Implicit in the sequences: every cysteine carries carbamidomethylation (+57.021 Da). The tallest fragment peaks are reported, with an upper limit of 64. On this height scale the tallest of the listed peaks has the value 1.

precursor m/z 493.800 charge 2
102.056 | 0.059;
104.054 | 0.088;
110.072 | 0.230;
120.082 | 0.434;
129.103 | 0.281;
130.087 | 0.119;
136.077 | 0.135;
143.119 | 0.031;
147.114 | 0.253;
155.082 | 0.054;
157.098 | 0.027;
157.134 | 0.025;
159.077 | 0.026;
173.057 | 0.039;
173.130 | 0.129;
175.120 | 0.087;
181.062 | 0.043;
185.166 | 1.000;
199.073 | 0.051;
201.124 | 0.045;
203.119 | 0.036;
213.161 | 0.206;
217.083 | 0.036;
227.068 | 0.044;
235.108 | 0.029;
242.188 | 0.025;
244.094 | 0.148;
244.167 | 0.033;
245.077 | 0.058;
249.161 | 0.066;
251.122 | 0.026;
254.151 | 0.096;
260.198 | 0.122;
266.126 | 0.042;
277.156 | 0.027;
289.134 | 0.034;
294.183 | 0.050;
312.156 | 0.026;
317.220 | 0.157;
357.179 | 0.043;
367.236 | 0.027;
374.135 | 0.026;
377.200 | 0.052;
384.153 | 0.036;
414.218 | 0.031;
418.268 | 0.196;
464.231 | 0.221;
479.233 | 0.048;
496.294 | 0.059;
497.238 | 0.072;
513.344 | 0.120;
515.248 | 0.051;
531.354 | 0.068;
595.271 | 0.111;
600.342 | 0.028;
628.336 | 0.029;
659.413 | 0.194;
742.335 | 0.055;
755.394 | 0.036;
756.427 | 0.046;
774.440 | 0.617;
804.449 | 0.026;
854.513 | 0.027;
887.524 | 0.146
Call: VLDGALTGLK
How sure: firm, 99%
Formula: C44H79N11O14
Monoisotopic mass: 985.5808 Da
Backbone bonds with an ion: 8 of 9
Source protein: 1-acyl-sn-glycerol-3-phosphate acyltransferase (SLC1, Q5AEL8)
Protein positions: 140-149
Neutral mass: 985.585 Da
Residues the ladder does not order: G4-A5
Peaks accounted for:
a2 185.166
y8 774.440
y1-H2O 129.103
y1 147.114
b2 213.161
y4 418.268
y7 659.413
y3 317.220
internal DGA 244.094
y9 887.524
y2 260.198
y5-H2O 513.344
y1-NH3 130.087
y5 531.354
y8-H2O 756.427
internal LDGA 357.179
internal DG 173.057
internal TG 159.077
y2-H2O 242.188

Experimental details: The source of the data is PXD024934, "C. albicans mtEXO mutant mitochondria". The sample was taken from Candida albicans. Isolated mitochondria; filter-aided sample preparation with trypsin digestion on 30 kDa spin filters; LC-MS/MS on an LTQ Orbitrap Elite. Recorded for this sample: material: isolated mitochondria; extract: FASP trypsin digest. Proteolysis: trypsin. Spectra from LTQ Orbitrap Elite, fragmentation method HCD.